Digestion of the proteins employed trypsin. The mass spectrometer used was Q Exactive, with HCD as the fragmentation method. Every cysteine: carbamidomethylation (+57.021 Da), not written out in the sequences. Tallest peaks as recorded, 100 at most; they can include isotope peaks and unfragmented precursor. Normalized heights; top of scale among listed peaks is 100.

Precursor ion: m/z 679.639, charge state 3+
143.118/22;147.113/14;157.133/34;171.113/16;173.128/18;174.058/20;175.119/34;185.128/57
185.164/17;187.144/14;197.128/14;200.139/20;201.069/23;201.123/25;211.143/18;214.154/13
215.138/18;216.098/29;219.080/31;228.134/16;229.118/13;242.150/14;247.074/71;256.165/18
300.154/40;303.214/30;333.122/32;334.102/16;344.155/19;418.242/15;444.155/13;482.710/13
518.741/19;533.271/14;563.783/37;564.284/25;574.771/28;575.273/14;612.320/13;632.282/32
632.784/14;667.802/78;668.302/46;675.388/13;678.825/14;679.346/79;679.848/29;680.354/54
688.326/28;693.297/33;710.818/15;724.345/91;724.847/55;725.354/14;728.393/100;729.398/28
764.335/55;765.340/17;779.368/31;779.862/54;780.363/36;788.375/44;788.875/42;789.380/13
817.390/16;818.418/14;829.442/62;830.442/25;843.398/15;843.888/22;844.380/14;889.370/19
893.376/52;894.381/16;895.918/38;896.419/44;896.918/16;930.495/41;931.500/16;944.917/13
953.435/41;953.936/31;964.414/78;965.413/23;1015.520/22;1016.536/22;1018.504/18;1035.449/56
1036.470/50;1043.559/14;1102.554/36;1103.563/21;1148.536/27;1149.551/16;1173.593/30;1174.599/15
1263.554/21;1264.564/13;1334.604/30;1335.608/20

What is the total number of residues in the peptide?
Its length is 18 residues.

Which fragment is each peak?
147.113 = y1, 303.214 = y2, 418.242 = y3, 533.271 = y4, 693.297 = y5, 764.335 = y6, 893.376 = y7, 964.414 = y8, 482.710 = y8^2+, 1035.449 = y9, 1148.536 = y10, 574.771 = y10^2+, 1263.554 = y11, 632.282 = y11^2+, 1334.604 = y12, 667.802 = y12^2+, 724.345 = y13^2+, 788.375 = y14^2+, 895.918 = y16^2+, 953.435 = y17^2+, 247.074 = b2, 889.370 = b8, 779.368 = y14-H2O^2+, 779.862 = y14-NH3^2+, 843.398 = y15-H2O^2+, 843.888 = y15-NH3^2+, 944.917 = y17-NH3^2+, 444.155 = b4-H2O, 219.080 = a2, 157.133 = int LA-CO, 185.128 = int LA, 201.123 = int DL-CO, 214.154 = int QL-CO, 216.098 = int SQ, 229.118 = int DL, 242.150 = int QL, 256.165 = int LAA, 300.154 = int LAD, 344.155 = int SQQ, 575.273 = y10^2+ M+1, 632.784 = y11^2+ M+1, 668.302 = y12^2+ M+1, 724.847 = y13^2+ M+1, 725.354 = y13^2+ M+2, 765.340 = y6 M+1, 780.363 = y14-NH3^2+ M+1, 788.875 = y14^2+ M+1, 789.380 = y14^2+ M+2, 894.381 = y7 M+1, 896.419 = y16^2+ M+1, 896.918 = y16^2+ M+2, 953.936 = y17^2+ M+1, 965.413 = y8 M+1, 1264.564 = y11 M+1, 1335.608 = y12 M+1

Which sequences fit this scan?
MDSQQLADLAAEACDDRK
Confidence: 99%

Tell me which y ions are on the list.
y1, y2, y3, y4, y5, y6, y7, y8, y9, y10, y11, y12, y13, y14, y16 and y17.